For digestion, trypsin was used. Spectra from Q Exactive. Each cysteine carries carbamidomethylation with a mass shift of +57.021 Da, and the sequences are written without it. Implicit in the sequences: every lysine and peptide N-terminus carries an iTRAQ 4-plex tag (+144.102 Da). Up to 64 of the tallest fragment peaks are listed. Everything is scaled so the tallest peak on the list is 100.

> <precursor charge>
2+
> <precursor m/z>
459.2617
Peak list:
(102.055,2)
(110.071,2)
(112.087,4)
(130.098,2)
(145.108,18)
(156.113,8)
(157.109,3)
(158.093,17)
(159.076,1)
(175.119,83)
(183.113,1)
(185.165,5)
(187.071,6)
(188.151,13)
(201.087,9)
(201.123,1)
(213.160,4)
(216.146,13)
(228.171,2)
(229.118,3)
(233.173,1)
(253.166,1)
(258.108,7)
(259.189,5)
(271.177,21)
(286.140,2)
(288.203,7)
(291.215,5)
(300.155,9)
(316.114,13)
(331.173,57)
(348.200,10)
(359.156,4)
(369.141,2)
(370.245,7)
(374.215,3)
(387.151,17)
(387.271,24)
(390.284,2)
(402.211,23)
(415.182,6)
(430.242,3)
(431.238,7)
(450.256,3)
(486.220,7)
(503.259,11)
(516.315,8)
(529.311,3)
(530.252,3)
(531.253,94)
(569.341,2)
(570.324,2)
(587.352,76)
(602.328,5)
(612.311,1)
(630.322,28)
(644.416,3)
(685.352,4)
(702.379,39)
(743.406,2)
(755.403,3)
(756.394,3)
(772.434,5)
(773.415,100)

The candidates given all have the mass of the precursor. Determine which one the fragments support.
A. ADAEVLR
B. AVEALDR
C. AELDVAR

A
b and y ions matched: 12 for A, 4 for B and 4 for C.

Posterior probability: 0.99
Labelled peaks:
* 531.25 = b4
* 175.12 = y1
* 587.35 = y5
* 331.17 = b2
* 702.38 = y6
* 630.32 = b5
* 387.27 = y3
* 402.21 = b3
* 271.18 = y2-NH3
* 145.11 = whole tag
* 158.09 = y1-NH3
* 316.11 = internal DAE
* 188.15 = a1
* 216.15 = b1
* 503.26 = a4
* 300.16 = internal AEV
* 201.09 = internal AE
* 516.32 = y4
* 370.25 = y3-NH3
* 288.20 = y2
* 415.18 = internal DAEV
* 187.07 = internal DA
* 602.33 = a5
* 185.17 = internal VL-CO
* 213.16 = internal VL
* 112.09 = imm R-NH3
* 685.35 = y6-NH3
* 374.22 = a3
* 450.26 = parent-H2O²⁺
* 157.11 = y1-H2O
* 229.12 = internal EV
* 743.41 = b6
* 569.34 = y5-H2O
* 570.32 = y5-NH3
* 102.06 = imm E
* 159.08 = internal DA-CO
* 201.12 = internal EV-CO
* 612.31 = b5-H2O